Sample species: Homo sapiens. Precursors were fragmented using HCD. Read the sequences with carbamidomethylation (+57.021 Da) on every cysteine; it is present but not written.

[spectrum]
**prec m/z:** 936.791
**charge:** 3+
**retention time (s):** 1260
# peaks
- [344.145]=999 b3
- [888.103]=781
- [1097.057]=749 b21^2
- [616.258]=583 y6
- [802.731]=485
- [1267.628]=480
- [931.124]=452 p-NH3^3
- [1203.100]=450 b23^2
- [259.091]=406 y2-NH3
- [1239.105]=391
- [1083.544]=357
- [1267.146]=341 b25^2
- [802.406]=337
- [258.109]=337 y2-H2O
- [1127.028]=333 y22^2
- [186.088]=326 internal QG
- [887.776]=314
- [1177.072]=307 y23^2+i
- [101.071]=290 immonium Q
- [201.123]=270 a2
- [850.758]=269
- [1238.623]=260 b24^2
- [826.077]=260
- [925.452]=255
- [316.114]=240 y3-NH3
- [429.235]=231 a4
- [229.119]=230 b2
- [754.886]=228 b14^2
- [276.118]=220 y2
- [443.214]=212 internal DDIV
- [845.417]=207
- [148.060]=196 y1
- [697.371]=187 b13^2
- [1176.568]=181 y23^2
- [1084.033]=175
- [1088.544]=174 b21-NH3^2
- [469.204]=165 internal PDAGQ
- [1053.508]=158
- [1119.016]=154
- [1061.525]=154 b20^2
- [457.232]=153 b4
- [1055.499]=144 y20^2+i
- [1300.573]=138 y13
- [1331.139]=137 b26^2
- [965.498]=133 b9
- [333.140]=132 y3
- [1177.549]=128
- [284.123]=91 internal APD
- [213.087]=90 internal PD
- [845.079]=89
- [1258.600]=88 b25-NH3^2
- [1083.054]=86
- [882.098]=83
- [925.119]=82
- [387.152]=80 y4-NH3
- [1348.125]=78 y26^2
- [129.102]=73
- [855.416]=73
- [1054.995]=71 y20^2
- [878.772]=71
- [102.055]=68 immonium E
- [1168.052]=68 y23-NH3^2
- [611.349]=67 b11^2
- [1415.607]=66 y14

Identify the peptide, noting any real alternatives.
{"IDDIVSGHKKKGDDQSRQGGAPDAGQE": "near certain, 99%"}